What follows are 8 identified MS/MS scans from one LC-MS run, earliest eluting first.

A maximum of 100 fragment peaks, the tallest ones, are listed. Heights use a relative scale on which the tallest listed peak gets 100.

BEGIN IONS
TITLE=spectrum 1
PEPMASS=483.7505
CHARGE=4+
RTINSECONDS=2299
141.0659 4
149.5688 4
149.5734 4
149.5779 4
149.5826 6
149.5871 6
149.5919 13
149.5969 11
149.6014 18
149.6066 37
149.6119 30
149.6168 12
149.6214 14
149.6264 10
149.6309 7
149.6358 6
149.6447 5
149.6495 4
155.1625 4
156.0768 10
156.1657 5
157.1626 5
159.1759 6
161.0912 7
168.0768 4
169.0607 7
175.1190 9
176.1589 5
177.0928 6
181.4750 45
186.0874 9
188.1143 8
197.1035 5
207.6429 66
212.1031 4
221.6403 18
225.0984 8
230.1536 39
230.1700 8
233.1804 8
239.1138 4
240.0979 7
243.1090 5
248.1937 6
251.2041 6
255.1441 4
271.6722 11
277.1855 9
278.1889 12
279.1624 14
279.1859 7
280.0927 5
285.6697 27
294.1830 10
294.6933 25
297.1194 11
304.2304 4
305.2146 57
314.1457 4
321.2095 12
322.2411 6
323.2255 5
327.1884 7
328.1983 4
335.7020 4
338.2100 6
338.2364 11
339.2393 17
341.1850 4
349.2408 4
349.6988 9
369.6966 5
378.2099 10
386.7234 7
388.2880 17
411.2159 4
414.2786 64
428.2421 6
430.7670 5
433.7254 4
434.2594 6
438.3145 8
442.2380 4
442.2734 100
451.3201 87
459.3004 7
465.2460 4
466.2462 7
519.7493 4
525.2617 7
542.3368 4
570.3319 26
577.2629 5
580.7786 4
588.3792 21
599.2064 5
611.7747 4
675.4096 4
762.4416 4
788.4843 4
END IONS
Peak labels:
- 451.3201: y1 +K[TMTpro]
- 588.3792: y2 +H
- 294.6933: y2^2+
- 675.4096: y3 +S
- 338.2100: y3^2+
- 762.4416: y4 +S
- 525.2617: y7^2+ +GDD
- 442.2734: b1 +[TMTpro]-H
- 221.6403: b1^2+
- 570.3319: b2 +Q
- 285.6697: b2^2+
- 349.6988: b3^2+ +Q
- 378.2099: b4^2+ +G
- 442.2380: b5^2+ +Q
- 580.7786: y8-17^2+
- 341.1850: b3-17^2+
- 369.6966: b4-17^2+
- 433.7254: b5-17^2+
- 519.7493: b7-17^2+
- 577.2629: b8-17^2+
- 414.2786: a1
- 542.3368: a2
- 243.1090: int(GQG)
- 314.1457: int(QQG)
- 305.2146: tag ion
Assignment: [TMTpro]-HQQGQGDDSSHK[TMTpro]
Confidence: very high

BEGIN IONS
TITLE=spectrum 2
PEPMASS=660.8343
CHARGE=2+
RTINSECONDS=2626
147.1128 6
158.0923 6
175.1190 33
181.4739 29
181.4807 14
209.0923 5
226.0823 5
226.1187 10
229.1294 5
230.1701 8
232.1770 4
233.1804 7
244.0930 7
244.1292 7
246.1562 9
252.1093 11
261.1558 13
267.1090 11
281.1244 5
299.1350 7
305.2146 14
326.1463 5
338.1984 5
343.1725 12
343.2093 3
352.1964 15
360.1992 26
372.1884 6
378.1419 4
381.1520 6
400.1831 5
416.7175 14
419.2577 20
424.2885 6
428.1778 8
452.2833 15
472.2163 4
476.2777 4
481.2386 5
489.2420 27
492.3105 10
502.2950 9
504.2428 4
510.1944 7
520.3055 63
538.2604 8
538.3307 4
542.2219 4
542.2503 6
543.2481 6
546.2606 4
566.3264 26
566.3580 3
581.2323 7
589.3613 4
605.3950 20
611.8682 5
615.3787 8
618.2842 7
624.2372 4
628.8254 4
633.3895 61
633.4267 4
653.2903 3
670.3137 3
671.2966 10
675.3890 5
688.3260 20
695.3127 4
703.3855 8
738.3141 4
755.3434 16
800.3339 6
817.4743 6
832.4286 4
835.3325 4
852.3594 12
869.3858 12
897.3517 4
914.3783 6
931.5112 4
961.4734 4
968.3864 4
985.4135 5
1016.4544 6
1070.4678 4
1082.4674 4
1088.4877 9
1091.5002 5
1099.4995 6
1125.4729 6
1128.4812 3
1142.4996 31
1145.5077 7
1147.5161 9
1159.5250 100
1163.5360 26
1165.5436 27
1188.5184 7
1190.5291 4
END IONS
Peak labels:
- 175.1190: y1 +R
- 246.1562: y2 +A
- 360.1992: y3 +N
- 489.2420: y4 +E
- 618.2842: y5 +E
- 755.3434: y6 +H
- 869.3858: y7 +N
- 452.2833: b1 +[TMTpro]-F
- 566.3264: b2 +N
- 703.3855: b3 +H
- 832.4286: b4 +E
- 416.7175: b4^2+
- 961.4734: b5 +E
- 481.2386: b5^2+
- 538.2604: b6^2+ +N
- 158.0923: y1-17
- 229.1294: y2-17
- 343.1725: y3-17
- 472.2163: y4-17
- 738.3141: y6-17
- 852.3594: y7-17
- 424.2885: a1
- 538.3307: a2
- 675.3890: a3
- 381.1520: int(NHE)
- 510.1944: int(NHEE)
- 305.2146: tag ion
Assignment: [TMTpro]-FNHEENAR
Confidence: very high

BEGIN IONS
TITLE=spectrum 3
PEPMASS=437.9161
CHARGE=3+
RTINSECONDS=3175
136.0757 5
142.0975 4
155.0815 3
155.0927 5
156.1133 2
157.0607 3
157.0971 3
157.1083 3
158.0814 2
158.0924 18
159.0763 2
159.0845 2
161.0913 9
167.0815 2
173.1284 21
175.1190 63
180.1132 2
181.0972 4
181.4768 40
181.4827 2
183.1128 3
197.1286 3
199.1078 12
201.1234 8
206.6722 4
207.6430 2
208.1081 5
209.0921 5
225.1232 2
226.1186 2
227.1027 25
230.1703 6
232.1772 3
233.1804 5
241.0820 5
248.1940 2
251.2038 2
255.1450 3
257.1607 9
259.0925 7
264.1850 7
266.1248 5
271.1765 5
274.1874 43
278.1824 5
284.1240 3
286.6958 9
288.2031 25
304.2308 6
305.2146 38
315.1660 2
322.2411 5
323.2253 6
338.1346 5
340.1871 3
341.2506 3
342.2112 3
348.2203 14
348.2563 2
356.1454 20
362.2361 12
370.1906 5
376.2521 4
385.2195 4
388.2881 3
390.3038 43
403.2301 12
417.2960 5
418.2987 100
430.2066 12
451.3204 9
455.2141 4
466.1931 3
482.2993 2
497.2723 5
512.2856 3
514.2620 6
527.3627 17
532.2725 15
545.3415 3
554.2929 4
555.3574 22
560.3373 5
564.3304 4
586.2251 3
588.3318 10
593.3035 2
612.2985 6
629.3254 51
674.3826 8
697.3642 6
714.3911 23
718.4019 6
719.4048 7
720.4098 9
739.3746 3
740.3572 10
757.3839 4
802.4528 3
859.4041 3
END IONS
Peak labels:
- 175.1190: y1 +R
- 274.1874: y2 +V
- 403.2301: y3 +E
- 532.2725: y4 +E
- 629.3254: y5 +P
- 315.1660: y5^2+
- 757.3839: y6 +Q
- 418.2987: b1 +[TMTpro]-L
- 555.3574: b2 +H
- 278.1824: b2^2+
- 342.2112: b3^2+ +Q
- 157.1083: y1-18
- 158.0924: y1-17
- 257.1607: y2-17
- 385.2195: y3-18
- 514.2620: y4-18
- 612.2985: y5-17
- 739.3746: y6-18
- 740.3572: y6-17
- 370.1906: y6-18^2+
- 390.3038: a1
- 527.3627: a2
- 199.1078: int(PE-28)
- 209.0921: int(PE-18)
- 226.1186: int(QP)
- 227.1027: int(PE)
- 241.0820: int(EE-18)
- 259.0925: int(EE)
- 266.1248: int(HQ)
- 338.1346: int(PEE-18)
- 356.1454: int(PEE)
- 455.2141: int(PEEV)
- 305.2146: tag ion
Assignment: [TMTpro]-LHQPEEVR
Confidence: very high

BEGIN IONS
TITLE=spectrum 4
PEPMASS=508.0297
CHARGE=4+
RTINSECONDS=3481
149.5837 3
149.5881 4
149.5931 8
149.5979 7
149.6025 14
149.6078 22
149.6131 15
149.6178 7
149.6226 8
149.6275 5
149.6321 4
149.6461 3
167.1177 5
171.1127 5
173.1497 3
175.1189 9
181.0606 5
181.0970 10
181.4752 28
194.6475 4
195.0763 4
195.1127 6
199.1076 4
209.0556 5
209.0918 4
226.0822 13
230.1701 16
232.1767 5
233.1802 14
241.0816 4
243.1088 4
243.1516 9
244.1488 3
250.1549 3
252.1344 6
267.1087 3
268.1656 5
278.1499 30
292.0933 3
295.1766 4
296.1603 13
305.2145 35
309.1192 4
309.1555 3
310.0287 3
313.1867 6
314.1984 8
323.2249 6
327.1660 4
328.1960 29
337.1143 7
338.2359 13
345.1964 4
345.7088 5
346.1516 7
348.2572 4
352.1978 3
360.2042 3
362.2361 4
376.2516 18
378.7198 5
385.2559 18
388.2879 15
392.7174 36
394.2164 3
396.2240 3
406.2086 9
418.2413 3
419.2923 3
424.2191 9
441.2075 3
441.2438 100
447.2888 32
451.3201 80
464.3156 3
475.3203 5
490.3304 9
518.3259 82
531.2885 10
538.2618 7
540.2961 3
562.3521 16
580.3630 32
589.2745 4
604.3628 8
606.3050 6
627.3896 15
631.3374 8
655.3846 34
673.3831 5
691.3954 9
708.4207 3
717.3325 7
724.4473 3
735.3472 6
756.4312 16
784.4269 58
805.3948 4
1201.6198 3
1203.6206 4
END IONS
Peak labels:
- 451.3201: y1 +K[TMTpro]
- 580.3630: y2 +E
- 708.4207: y3 +Q
- 376.2516: b1 +[TMTpro]-A
- 447.2888: b2 +A
- 518.3259: b3 +A
- 655.3846: b4 +H
- 328.1960: b4^2+
- 784.4269: b5 +E
- 392.7174: b5^2+
- 441.2438: b6^2+ +P
- 540.2961: b8^2+ +PT
- 562.3521: y2-18
- 691.3954: y3-17
- 345.7088: y3-18^2+
- 531.2885: b8-18^2+
- 348.2572: a1
- 419.2923: a2
- 490.3304: a3
- 627.3896: a4
- 756.4312: a5
- 167.1177: int(PP-28)
- 171.1127: int(PT-28)
- 181.0970: int(PT-18)
- 195.1127: int(PP)
- 199.1076: int(PT)
- 243.1088: int(QN)
- 267.1087: int(HE)
- 278.1499: int(PPT-18)
- 296.1603: int(PPT)
- 309.1555: int(PTQ-18)
- 327.1660: int(PTQ)
- 424.2191: int(PPTQ)
- 441.2075: int(PTQN)
- 538.2618: int(PPTQN)
- 305.2145: tag ion
Assignment: [TMTpro]-AAAHEPPTQNQEK[TMTpro]
Confidence: very high

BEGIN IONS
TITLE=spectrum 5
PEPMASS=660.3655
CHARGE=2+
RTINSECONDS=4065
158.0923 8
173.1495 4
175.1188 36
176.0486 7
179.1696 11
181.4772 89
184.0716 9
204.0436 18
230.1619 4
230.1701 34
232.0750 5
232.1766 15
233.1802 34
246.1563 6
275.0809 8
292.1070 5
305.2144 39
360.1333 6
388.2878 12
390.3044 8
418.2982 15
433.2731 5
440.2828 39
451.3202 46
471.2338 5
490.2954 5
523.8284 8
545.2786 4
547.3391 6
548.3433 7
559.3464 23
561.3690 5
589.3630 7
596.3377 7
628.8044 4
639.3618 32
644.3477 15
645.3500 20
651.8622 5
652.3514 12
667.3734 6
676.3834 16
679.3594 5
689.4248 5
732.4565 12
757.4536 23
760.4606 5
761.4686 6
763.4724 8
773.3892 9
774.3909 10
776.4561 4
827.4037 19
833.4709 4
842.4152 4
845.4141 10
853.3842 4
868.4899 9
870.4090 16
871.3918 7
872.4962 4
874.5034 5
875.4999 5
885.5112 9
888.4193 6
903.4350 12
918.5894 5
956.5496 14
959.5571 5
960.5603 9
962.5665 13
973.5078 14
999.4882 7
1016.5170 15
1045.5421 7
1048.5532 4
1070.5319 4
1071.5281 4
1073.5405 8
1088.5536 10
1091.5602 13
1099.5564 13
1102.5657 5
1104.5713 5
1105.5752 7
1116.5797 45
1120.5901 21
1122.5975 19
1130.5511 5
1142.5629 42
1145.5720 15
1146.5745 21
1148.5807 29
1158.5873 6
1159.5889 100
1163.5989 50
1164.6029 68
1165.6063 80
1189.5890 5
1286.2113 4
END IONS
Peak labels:
- 175.1188: y1 +R
- 246.1563: y2 +A
- 545.2786: y5 +GNQ
- 644.3477: y6 +V
- 773.3892: y7 +E
- 418.2982: b1 +[TMTpro]-L
- 547.3391: b2 +E
- 676.3834: b3 +E
- 158.0923: y1-17
- 471.2338: y4-17
- 390.3044: a1
- 305.2144: tag ion
Assignment: [TMTpro]-LEEVGNQAR
Confidence: high

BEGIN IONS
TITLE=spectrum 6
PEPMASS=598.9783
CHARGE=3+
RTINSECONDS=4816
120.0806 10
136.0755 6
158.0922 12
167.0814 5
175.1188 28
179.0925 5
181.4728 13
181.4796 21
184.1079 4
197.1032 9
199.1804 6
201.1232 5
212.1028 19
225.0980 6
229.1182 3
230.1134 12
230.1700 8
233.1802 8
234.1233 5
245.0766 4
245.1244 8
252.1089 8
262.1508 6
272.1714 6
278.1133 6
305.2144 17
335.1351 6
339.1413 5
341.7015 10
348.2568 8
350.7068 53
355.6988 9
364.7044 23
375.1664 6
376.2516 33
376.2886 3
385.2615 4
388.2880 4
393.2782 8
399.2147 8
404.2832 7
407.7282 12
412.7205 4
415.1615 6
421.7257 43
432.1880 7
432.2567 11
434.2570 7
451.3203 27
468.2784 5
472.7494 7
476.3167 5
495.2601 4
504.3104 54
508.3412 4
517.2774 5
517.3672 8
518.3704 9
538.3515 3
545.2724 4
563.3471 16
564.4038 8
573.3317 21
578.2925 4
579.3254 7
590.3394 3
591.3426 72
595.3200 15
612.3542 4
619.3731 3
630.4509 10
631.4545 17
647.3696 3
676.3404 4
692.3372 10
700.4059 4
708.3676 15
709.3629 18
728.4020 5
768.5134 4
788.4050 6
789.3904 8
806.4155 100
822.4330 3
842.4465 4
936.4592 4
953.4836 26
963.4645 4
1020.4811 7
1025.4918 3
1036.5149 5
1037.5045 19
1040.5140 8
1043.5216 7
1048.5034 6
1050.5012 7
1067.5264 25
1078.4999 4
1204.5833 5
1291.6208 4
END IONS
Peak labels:
- 175.1188: y1 +R
- 262.1508: y2 +S
- 432.2567: y4 +GL
- 595.3200: y5 +Y
- 709.3629: y6 +N
- 806.4155: y7 +P
- 953.4836: y8 +F
- 1067.5264: y9 +N
- 1204.5833: y10 +H
- 1291.6208: y11 +S
- 376.2516: b1 +[TMTpro]-A
- 504.3104: b2 +Q
- 591.3426: b3 +S
- 728.4020: b4 +H
- 364.7044: b4^2+
- 842.4465: b5 +N
- 421.7257: b5^2+
- 495.2601: b6^2+ +F
- 158.0922: y1-17
- 245.1244: y2-17
- 578.2925: y5-17
- 692.3372: y6-17
- 788.4050: y7-18
- 789.3904: y7-17
- 936.4592: y8-17
- 1050.5012: y9-17
- 573.3317: b3-18
- 355.6988: b4-18^2+
- 412.7205: b5-18^2+
- 348.2568: a1
- 476.3167: a2
- 563.3471: a3
- 700.4059: a4
- 184.1079: int(PN-28)
- 197.1032: int(SH-28)
- 201.1232: int(LS)
- 212.1028: int(PN)
- 225.0980: int(SH)
- 252.1089: int(HN)
- 278.1133: int(NY)
- 335.1351: int(NYG)
- 339.1413: int(SHN)
- 375.1664: int(PNY)
- 432.1880: int(PNYG)
- 545.2724: int(PNYGL)
- 120.0806: imm(F)
- 136.0755: imm(Y)
- 305.2144: tag ion
Assignment: [TMTpro]-AQSHNFPNYGLSR
Confidence: very high

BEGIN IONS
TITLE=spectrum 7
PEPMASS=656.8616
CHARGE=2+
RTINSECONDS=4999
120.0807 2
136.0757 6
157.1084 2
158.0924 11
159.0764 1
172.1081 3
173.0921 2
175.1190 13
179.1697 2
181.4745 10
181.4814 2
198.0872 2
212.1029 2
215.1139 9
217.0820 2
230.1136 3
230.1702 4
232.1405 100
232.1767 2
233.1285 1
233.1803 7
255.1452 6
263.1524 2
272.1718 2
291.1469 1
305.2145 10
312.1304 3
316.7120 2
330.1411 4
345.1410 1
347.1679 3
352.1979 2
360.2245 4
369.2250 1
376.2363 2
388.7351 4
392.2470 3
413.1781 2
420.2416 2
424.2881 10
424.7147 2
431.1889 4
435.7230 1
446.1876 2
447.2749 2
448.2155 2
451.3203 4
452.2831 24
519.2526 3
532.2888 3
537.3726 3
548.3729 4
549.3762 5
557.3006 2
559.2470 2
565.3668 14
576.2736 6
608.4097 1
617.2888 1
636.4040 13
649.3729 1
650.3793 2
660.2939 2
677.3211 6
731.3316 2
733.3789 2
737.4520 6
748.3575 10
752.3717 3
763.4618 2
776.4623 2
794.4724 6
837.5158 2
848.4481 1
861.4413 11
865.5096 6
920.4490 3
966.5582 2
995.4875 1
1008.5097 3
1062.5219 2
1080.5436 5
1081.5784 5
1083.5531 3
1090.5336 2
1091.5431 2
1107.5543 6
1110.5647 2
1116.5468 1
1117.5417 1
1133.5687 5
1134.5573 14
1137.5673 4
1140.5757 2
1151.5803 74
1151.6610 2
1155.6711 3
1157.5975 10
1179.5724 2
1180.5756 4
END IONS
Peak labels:
- 175.1190: y1 +R
- 232.1405: y2 +G
- 347.1679: y3 +D
- 448.2155: y4 +T
- 519.2526: y5 +A
- 576.2736: y6 +G
- 677.3211: y7 +T
- 748.3575: y8 +A
- 861.4413: y9 +L
- 452.2831: b1 +[TMTpro]-F
- 565.3668: b2 +L
- 636.4040: b3 +A
- 737.4520: b4 +T
- 794.4724: b5 +G
- 865.5096: b6 +A
- 966.5582: b7 +T
- 1081.5784: b8 +D
- 157.1084: y1-18
- 158.0924: y1-17
- 215.1139: y2-17
- 330.1411: y3-17
- 431.1889: y4-17
- 559.2470: y6-17
- 660.2939: y7-17
- 731.3316: y8-17
- 776.4623: b5-18
- 424.2881: a1
- 537.3726: a2
- 608.4097: a3
- 837.5158: a6
- 159.0764: int(TG)
- 173.0921: int(AT)
- 212.1029: int(ATG-18)
- 217.0820: int(TD)
- 230.1136: int(ATG)
- 345.1410: int(GATD)
- 120.0807: imm(F)
- 305.2145: tag ion
Assignment: [TMTpro]-FLATGATDGR
Confidence: very high

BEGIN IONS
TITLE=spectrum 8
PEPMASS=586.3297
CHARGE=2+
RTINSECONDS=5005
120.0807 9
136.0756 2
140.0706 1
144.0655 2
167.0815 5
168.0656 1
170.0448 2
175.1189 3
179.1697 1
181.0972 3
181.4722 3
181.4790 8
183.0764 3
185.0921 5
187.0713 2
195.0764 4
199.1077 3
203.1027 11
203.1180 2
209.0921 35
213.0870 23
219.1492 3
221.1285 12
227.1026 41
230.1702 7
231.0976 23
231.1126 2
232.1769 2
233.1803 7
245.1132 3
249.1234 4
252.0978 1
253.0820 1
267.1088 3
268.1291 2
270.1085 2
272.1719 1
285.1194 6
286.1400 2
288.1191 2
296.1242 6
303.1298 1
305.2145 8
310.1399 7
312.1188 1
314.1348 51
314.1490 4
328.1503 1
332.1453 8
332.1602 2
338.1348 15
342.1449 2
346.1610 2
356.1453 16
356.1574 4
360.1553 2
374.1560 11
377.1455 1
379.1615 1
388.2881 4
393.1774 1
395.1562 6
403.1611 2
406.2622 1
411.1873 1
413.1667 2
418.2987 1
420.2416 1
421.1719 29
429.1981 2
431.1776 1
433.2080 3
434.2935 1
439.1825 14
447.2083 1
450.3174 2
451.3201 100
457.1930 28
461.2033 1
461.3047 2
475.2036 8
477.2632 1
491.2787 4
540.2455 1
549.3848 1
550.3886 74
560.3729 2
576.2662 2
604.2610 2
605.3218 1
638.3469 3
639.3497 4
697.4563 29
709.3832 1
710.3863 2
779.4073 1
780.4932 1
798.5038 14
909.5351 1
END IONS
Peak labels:
- 451.3201: y1 +K[TMTpro]
- 550.3886: y2 +V
- 697.4563: y3 +F
- 798.5038: y4 +T
- 144.0655: b1 +[Acetyl]-T
- 245.1132: b2 +T
- 374.1560: b3 +E
- 475.2036: b4 +T
- 434.2935: y1-17
- 780.4932: y4-18
- 909.5351: y5-18
- 227.1026: b2-18
- 356.1453: b3-18
- 457.1930: b4-18
- 604.2610: b5-18
- 346.1610: a3
- 447.2083: a4
- 203.1027: int(TE-28)
- 213.0870: int(TE-18)
- 221.1285: int(TF-28)
- 231.0976: int(TE)
- 231.1126: int(TF-18)
- 249.1234: int(TF)
- 314.1348: int(TET-18)
- 332.1453: int(TET)
- 120.0807: imm(F)
- 305.2145: tag ion
Assignment: [Acetyl]-TTETFVK[TMTpro]
Confidence: very high

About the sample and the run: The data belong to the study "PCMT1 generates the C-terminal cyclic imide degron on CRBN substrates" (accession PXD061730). Organisms in this study: Homo sapiens and Mus musculus. Experimental condition: run type: fraction series; material: hippocampus; tmt channels: wild type and Crbn knockout mice (4 each); fraction: 14. For digestion, trypsin was used. The fragmentation method was HCD, and the measurements were made on Orbitrap Eclipse.